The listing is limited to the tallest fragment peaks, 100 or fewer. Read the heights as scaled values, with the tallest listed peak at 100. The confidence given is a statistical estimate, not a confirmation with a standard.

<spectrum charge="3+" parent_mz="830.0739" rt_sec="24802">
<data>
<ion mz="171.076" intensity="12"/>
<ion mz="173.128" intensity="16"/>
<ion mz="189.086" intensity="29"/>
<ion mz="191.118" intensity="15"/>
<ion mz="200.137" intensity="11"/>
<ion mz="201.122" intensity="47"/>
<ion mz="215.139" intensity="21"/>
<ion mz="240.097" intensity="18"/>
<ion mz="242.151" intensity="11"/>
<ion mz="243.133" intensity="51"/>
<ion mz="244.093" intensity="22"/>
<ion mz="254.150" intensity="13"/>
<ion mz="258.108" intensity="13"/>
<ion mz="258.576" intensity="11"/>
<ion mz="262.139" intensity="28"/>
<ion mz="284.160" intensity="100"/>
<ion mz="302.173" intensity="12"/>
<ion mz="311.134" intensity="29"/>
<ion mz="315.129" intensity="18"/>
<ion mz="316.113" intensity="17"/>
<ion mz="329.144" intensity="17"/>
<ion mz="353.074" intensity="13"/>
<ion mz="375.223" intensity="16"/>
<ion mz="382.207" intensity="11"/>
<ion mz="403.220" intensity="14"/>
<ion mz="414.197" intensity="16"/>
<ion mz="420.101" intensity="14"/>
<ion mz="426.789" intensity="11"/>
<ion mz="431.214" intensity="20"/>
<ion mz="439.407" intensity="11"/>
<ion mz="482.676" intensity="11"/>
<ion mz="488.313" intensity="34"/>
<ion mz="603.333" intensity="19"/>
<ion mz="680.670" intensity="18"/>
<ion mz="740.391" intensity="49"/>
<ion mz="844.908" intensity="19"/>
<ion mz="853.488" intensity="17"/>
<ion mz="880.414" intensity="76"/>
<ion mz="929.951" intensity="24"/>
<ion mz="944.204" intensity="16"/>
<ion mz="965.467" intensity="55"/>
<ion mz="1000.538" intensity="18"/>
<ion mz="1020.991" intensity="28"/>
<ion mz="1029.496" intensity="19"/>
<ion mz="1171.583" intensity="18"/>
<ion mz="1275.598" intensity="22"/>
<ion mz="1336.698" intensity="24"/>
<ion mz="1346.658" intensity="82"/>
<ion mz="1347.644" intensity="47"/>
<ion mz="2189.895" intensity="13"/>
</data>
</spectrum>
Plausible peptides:
  TSIEQAVADQVADC[Carbamidomethyl]FLHDLLDK - confident, 99%
Modifications: carbamidomethylation on C14 | Theoretical neutral mass: 2487.1952 Da | Bonds covered: 14 of 21 | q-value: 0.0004 | Neutral mass: 2487.200 Da | Residues the ladder does not order: T1-S2, D9-A12, D13-C14, F15-L16, D21-K22
Peak annotations: 171.08 = b2-H2O; 173.13 = int SI-CO; 189.09 = b2; 201.12 = int SI; 215.14 = int IE-CO; 240.10 = int EQ-H2O; 242.15 = int AVA; 243.13 = int IE; 244.09 = int DQ; 258.11 = int EQ; 262.14 = y2; 284.16 = b3-H2O; 302.17 = b3; 311.13 = int EQA-H2O; 315.13 = int ADQ; 329.14 = int EQA; 375.22 = y3; 403.22 = a4; 414.20 = int VADQ; 431.21 = b4; 488.31 = y4; 603.33 = y5; 740.39 = y6; 844.91 = y14²⁺; 880.41 = y15²⁺; 929.95 = y16²⁺; 965.47 = y17²⁺; 1000.54 = y8; 1020.99 = y18-NH3²⁺; 1029.50 = y18²⁺; 1275.60 = y10

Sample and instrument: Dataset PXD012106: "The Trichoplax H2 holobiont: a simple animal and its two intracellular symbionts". Sample organism: Trichoplax sp. H2. Metaproteomics of whole Trichoplax H2 animals hosting two intracellular bacterial symbionts. Pooled samples of 10 or 30 individuals were analysed to characterise symbiont physiology. No experimental contrast between conditions is designed. Digest: trypsin. The instrument in this experiment was Q Exactive; ions were fragmented by HCD.